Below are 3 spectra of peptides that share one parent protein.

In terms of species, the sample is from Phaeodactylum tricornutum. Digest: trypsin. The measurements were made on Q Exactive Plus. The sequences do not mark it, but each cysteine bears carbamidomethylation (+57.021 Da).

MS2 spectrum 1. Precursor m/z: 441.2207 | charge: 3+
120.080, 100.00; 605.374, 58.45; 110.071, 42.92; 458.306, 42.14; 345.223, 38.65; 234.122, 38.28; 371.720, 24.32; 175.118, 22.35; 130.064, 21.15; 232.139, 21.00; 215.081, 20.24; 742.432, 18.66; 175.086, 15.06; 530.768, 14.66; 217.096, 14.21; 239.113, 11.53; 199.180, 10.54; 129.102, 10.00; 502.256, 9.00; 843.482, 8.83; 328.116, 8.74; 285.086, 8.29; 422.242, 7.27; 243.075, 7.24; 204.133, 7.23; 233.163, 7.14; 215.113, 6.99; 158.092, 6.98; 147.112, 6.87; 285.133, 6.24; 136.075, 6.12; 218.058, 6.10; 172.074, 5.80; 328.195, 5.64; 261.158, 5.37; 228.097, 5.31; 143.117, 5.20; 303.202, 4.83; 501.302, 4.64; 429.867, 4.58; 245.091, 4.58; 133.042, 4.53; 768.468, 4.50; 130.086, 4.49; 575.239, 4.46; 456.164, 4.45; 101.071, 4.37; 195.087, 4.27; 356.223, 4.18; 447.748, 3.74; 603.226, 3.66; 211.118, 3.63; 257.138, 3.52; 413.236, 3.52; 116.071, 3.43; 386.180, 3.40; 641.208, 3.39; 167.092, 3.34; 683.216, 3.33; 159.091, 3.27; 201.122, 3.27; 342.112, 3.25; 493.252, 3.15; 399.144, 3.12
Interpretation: NFGCTHFIIGR (very high, 99%)
Peak labels:
120.080, 100.00 = immonium F; 605.374, 58.45 = y5; 110.071, 42.92 = immonium H; 458.306, 42.14 = y4; 345.223, 38.65 = y3; 234.122, 38.28 = a2; 371.720, 24.32 = y6^2; 175.118, 22.35 = y1; 130.064, 21.15 = ?; 232.139, 21.00 = y2; 215.081, 20.24 = ?; 742.432, 18.66 = y6; 175.086, 15.06 = ?; 530.768, 14.66 = y9^2; 217.096, 14.21 = ?; 239.113, 11.53 = internal TH; 199.180, 10.54 = ?; 129.102, 10.00 = ?; 502.256, 9.00 = y8^2; 843.482, 8.83 = y7; 328.116, 8.74 = ?; 285.086, 8.29 = ?; 422.242, 7.27 = y7^2; 243.075, 7.24 = ?; 204.133, 7.23 = ?; 233.163, 7.14 = internal FI-28; 215.113, 6.99 = y2-17; 158.092, 6.98 = y1-17; 147.112, 6.87 = ?; 285.133, 6.24 = internal HF; 136.075, 6.12 = ?; 218.058, 6.10 = internal GC; 172.074, 5.80 = ?; 328.195, 5.64 = y3-17; 261.158, 5.37 = internal FI; 228.097, 5.31 = ?; 143.117, 5.20 = ?; 303.202, 4.83 = ?; 501.302, 4.64 = ?; 429.867, 4.58 = ?; 245.091, 4.58 = b2-17; 133.042, 4.53 = immonium C(cam); 768.468, 4.50 = ?; 130.086, 4.49 = ?; 575.239, 4.46 = ?; 456.164, 4.45 = internal GCTH; 101.071, 4.37 = ?; 195.087, 4.27 = ?; 356.223, 4.18 = ?; 447.748, 3.74 = ?; 603.226, 3.66 = ?; 211.118, 3.63 = internal TH-28; 257.138, 3.52 = internal HF-28; 413.236, 3.52 = y7-18^2; 116.071, 3.43 = ?; 386.180, 3.40 = internal THF; 641.208, 3.39 = ?; 167.092, 3.34 = ?; 683.216, 3.33 = ?; 159.091, 3.27 = ?; 201.122, 3.27 = ?; 342.112, 3.25 = ?; 493.252, 3.15 = y8-18^2; 399.144, 3.12 = internal CTH

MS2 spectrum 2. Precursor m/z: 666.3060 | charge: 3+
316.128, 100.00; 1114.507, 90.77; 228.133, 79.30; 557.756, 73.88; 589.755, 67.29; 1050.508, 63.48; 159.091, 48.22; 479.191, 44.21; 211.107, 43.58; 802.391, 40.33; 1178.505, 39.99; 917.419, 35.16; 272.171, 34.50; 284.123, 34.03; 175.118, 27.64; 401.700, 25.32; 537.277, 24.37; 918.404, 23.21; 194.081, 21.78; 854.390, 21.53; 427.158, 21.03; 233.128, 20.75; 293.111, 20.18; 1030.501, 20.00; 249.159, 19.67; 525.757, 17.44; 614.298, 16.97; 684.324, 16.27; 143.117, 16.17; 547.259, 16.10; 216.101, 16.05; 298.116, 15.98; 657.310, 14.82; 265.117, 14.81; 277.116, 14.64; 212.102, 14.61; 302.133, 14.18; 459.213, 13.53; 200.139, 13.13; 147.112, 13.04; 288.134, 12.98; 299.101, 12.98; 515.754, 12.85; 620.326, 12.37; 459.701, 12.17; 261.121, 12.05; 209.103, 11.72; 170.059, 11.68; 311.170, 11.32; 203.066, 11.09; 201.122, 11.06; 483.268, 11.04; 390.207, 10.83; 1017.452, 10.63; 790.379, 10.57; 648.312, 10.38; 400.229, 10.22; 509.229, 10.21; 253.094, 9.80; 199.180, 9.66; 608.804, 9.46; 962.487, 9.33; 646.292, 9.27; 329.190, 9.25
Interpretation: VQWEYLPYSM(ox)HM(ox)AGPR (very high, 99%)
Peak labels:
316.128, 100.00 = ?; 1114.507, 90.77 = y10-64; 228.133, 79.30 = b2; 557.756, 73.88 = y10-64^2; 589.755, 67.29 = y10^2; 1050.508, 63.48 = ?; 159.091, 48.22 = immonium W; 479.191, 44.21 = internal WEY; 211.107, 43.58 = b2-17; 802.391, 40.33 = ?; 1178.505, 39.99 = y10; 917.419, 35.16 = ?; 272.171, 34.50 = y2; 284.123, 34.03 = ?; 175.118, 27.64 = y1; 401.700, 25.32 = ?; 537.277, 24.37 = ?; 918.404, 23.21 = ?; 194.081, 21.78 = ?; 854.390, 21.53 = y8-64; 427.158, 21.03 = ?; 233.128, 20.75 = ?; 293.111, 20.18 = ?; 1030.501, 20.00 = ?; 249.159, 19.67 = ?; 525.757, 17.44 = ?; 614.298, 16.97 = y11-64^2; 684.324, 16.27 = y6; 143.117, 16.17 = ?; 547.259, 16.10 = y5; 216.101, 16.05 = ?; 298.116, 15.98 = ?; 657.310, 14.82 = ?; 265.117, 14.81 = ?; 277.116, 14.64 = ?; 212.102, 14.61 = ?; 302.133, 14.18 = ?; 459.213, 13.53 = ?; 200.139, 13.13 = a2; 147.112, 13.04 = ?; 288.134, 12.98 = ?; 299.101, 12.98 = ?; 515.754, 12.85 = ?; 620.326, 12.37 = y6-64; 459.701, 12.17 = y8^2; 261.121, 12.05 = ?; 209.103, 11.72 = ?; 170.059, 11.68 = ?; 311.170, 11.32 = ?; 203.066, 11.09 = ?; 201.122, 11.06 = ?; 483.268, 11.04 = y5-64; 390.207, 10.83 = ?; 1017.452, 10.63 = y9-64; 790.379, 10.57 = ?; 648.312, 10.38 = ?; 400.229, 10.22 = y4; 509.229, 10.21 = ?; 253.094, 9.80 = ?; 199.180, 9.66 = ?; 608.804, 9.46 = ?; 962.487, 9.33 = ?; 646.292, 9.27 = y11^2; 329.190, 9.25 = y3

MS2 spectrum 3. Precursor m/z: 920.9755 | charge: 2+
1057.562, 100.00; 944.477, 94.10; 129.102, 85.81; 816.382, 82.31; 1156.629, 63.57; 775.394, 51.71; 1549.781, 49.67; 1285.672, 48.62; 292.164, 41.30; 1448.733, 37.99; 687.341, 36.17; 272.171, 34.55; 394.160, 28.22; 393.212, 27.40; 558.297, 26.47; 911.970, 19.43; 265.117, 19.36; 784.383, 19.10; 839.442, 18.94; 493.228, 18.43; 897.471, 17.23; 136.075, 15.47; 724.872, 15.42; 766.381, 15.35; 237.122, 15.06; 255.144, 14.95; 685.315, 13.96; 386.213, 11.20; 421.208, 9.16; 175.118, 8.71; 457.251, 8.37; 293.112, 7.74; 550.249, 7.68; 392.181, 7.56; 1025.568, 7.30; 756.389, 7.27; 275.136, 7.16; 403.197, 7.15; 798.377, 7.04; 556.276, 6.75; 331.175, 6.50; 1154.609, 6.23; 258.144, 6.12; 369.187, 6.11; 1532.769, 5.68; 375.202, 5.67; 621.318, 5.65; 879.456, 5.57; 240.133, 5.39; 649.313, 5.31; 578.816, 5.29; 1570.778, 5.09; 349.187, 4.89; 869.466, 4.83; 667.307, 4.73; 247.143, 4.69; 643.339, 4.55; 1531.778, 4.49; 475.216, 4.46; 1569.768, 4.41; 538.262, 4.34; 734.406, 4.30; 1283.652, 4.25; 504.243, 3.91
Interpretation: YKTYEVLKEETANPR (very high, 99%)
Peak labels:
1057.562, 100.00 = y9; 944.477, 94.10 = y8; 129.102, 85.81 = ?; 816.382, 82.31 = y7; 1156.629, 63.57 = y10; 775.394, 51.71 = y13^2; 1549.781, 49.67 = y13; 1285.672, 48.62 = y11; 292.164, 41.30 = b2; 1448.733, 37.99 = y12; 687.341, 36.17 = y6; 272.171, 34.55 = y2; 394.160, 28.22 = internal TYE; 393.212, 27.40 = b3; 558.297, 26.47 = y5; 911.970, 19.43 = parent-18^2; 265.117, 19.36 = internal TY; 784.383, 19.10 = b6; 839.442, 18.94 = y14^2; 493.228, 18.43 = internal TYEV; 897.471, 17.23 = b7; 136.075, 15.47 = immonium Y; 724.872, 15.42 = y12^2; 766.381, 15.35 = b6-18; 237.122, 15.06 = internal TY-28; 255.144, 14.95 = y2-17; 685.315, 13.96 = b5; 386.213, 11.20 = y3; 421.208, 9.16 = ?; 175.118, 8.71 = y1; 457.251, 8.37 = y4; 293.112, 7.74 = internal YE; 550.249, 7.68 = ?; 392.181, 7.56 = internal YEV; 1025.568, 7.30 = b8; 756.389, 7.27 = a6; 275.136, 7.16 = b2-17; 403.197, 7.15 = ?; 798.377, 7.04 = y7-18; 556.276, 6.75 = b4; 331.175, 6.50 = ?; 1154.609, 6.23 = b9; 258.144, 6.12 = internal KE; 369.187, 6.11 = y3-17; 1532.769, 5.68 = y13-18 iso1; 375.202, 5.67 = b3-18; 621.318, 5.65 = ?; 879.456, 5.57 = b7-18; 240.133, 5.39 = internal KE-18; 649.313, 5.31 = ?; 578.816, 5.29 = y10^2; 1570.778, 5.09 = b13 iso1; 349.187, 4.89 = ?; 869.466, 4.83 = ?; 667.307, 4.73 = b5-18; 247.143, 4.69 = ?; 643.339, 4.55 = y11^2; 1531.778, 4.49 = y13-18; 475.216, 4.46 = ?; 1569.768, 4.41 = b13; 538.262, 4.34 = b4-18; 734.406, 4.30 = ?; 1283.652, 4.25 = b10; 504.243, 3.91 = ?

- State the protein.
  sulfate adenylyltransferase (PHATRDRAFT_42282, B7GA44).

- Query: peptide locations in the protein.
  YKTYEVLKEETANPR (235-249), VQWEYLPYSMHMAGPR (250-265), NFGCTHFIIGR (276-286).

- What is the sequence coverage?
  Covered: 42 of 383 residues = 11%.